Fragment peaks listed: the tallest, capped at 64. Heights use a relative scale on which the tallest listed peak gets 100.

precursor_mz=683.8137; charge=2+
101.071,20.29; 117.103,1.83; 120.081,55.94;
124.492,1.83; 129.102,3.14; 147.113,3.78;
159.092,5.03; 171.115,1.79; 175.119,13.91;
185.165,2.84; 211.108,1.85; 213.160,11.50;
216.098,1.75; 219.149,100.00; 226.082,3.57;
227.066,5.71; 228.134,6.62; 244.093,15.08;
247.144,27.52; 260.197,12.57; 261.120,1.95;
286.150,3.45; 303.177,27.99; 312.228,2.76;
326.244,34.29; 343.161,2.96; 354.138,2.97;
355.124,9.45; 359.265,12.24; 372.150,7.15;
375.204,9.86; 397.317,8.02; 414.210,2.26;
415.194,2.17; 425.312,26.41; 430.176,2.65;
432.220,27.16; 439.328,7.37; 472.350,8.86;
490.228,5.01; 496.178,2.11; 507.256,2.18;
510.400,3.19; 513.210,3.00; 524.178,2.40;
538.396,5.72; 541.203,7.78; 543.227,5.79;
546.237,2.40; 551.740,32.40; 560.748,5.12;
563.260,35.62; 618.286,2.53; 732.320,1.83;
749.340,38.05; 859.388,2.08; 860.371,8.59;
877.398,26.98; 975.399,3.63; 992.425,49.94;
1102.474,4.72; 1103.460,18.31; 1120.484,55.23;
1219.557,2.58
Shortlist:
1. FVQDQWMEQR (0.99)
Modified residues: none; Error: -0.5 ppm; Bonds covered: 9 of 9; Order taken from the database: none
Identified fragments: Q immonium (101.071) | F immonium (120.081) | W immonium (159.092) | y(1) (175.119) | int QD-28 (216.098) | a(2) (219.149) | int VQ (228.134) | int QD (244.093) | b(2) (247.144) | y(2)-17 (286.150) | y(2) (303.177) | int VQD (343.161) | int QDQ (372.150) | b(3) (375.204) | y(3)-18 (414.210) | y(3)-17 (415.194) | y(3) (432.220) | b(4) (490.228) | y(4)-17 (546.237) | y(8)-18^2 (551.740) | y(8)^2 (560.748) | y(4) (563.260) | b(5) (618.286) | y(5)-17 (732.320) | y(5) (749.340) | y(6)-18 (859.388) | y(6)-17 (860.371) | y(6) (877.398) | y(7)-17 (975.399) | y(7) (992.425) | y(8)-18 (1102.474) | y(8)-17 (1103.460) | y(8) (1120.484) | y(9) (1219.557)

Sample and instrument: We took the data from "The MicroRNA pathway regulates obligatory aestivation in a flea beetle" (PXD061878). Sample species: Psylliodes chrysocephalus. Sample conditions: material: whole body, adult females (pool of 4). Enzyme: trypsin. The instrument in this experiment was Q Exactive; ions were fragmented by HCD.